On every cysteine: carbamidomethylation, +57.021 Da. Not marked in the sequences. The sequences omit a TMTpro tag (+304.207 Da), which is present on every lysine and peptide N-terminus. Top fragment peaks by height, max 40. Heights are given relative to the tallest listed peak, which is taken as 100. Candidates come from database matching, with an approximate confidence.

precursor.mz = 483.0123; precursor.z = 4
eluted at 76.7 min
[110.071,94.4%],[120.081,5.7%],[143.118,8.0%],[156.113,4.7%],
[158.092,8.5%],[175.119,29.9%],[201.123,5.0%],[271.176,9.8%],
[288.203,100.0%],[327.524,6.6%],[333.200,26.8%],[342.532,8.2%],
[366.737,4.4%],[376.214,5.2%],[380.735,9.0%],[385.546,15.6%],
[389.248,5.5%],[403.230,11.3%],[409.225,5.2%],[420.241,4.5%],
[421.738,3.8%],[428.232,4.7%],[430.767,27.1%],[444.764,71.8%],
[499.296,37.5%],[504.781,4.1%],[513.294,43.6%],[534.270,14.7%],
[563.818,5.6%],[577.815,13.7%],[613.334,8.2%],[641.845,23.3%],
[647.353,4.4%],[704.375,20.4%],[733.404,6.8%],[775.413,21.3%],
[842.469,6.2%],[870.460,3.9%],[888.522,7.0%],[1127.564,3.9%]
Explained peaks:
y1 +R	175.12
y2 +L	288.20
y3 +D	403.23
y4 +M	534.27
y5 +L	647.35
y6 +G	704.38
y7 +A	775.41
b1 +D	420.24
b4^2 +RLA	380.74
b5 +Q	888.52
b5^2	444.76
b6^2 +H	513.29
b6^3	342.53
b7^2 +E	577.82
b7^3	385.55
b8^2 +A	613.33
b8^3	409.23
b9^2 +G	641.85
b9^3	428.23
y1-17	158.09
y2-17	271.18
b6-17^2	504.78
H immonium	110.07
ID: DRLAQHEAGLMDLR [high, 99%]
Theoretical neutral mass: 1928.0223 Da
Bonds covered: 11 of 13
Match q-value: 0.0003
Species: Homo sapiens
Observed mass: 1928.020 Da
Order taken from the database: R2-A4

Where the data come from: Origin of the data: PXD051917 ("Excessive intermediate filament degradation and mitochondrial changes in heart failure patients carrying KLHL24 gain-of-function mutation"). organism=Homo sapiens. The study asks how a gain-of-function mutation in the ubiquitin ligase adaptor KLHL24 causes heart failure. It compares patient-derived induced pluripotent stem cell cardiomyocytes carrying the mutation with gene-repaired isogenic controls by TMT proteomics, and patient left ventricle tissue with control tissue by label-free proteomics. The protease used was trypsin. The instrument was Orbitrap Exploris 480, and the fragmentation method was HCD.